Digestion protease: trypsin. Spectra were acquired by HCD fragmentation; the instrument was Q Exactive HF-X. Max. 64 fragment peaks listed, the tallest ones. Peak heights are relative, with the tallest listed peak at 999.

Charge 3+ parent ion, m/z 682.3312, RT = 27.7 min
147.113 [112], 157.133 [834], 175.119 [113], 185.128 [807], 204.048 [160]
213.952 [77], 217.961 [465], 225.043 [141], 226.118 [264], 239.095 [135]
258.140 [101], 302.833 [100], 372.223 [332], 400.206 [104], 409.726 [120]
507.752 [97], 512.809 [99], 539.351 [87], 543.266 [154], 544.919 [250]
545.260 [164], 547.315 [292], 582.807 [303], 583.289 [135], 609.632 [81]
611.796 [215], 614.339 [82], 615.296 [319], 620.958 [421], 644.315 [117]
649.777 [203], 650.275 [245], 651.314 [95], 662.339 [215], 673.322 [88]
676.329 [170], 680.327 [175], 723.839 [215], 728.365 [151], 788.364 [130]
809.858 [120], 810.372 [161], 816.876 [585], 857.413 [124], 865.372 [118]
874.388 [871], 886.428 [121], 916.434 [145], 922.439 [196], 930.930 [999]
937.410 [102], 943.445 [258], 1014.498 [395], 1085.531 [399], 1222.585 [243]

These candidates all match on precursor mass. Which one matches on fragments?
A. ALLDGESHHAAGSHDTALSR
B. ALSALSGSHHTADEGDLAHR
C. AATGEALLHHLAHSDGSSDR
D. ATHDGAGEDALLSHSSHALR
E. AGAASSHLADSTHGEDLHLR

A, peptide ALLDGESHHAAGSHDTALSR. In terms of matched b and y ions, the counts are 19 for A, 3 for B, 1 for C, 1 for D and 1 for E.

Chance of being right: 0.99
Annotation:
175.119,y1
547.315,y5
662.339,y6
400.206,y7 2+
886.428,y8
943.445,y9
1014.498,y10
507.752,y10 2+
1085.531,y11
543.266,y11 2+
1222.585,y12
611.796,y12 2+
680.327,y13 2+
723.839,y14 2+
788.364,y15 2+
816.876,y16 2+
874.388,y17 2+
930.930,y18 2+
620.958,y18 3+
185.128,b2
865.372,y17-H2O 2+
157.133,a2
676.329,precursor-H2O 3+